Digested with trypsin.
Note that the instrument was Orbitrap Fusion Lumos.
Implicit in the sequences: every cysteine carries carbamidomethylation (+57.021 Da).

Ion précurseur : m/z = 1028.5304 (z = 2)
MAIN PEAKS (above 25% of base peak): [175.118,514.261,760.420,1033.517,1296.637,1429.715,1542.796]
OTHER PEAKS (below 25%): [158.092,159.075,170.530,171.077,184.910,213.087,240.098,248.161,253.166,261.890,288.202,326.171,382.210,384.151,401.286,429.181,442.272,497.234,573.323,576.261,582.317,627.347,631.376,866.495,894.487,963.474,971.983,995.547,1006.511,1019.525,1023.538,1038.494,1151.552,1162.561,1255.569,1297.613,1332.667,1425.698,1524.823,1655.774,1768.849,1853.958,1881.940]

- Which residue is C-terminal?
  R = arginine.

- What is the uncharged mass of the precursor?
  Taking the proton mass 1.00728 off the m/z and then multiplying by 2 gives 2055.046 Da.

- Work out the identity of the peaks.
  158.092 [y1-NH3], 159.075 [internal GT], 175.118 [y1], 253.166 [b2-NH3], 288.202 [y2], 326.171 [internal DLP], 382.210 [b3-NH3], 401.286 [y3], 497.234 [b4-NH3], 514.261 [b4], 627.347 [b5], 631.376 [y5], 760.420 [y6], 963.474 [y17-NH3^2], 971.983 [y17^2], 995.547 [a9], 1006.511 [b9-NH3], 1019.525 [precursor-H2O^2], 1023.538 [b9], 1033.517 [y9], 1162.561 [y10], 1296.637 [b12], 1332.667 [y12], 1425.698 [b13], 1429.715 [y13], 1542.796 [y14], 1655.774 [b15], 1768.849 [b16], 1881.940 [b17]

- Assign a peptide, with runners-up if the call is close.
  IREDLPGLEGTDETELIR, probability 99%

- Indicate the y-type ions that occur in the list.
  y1, y2, y3, y5, y6, y9, y10, y12, y13, y14 and y17.

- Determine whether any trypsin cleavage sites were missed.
  The missed-cleavage count is 1, with no cut after R2.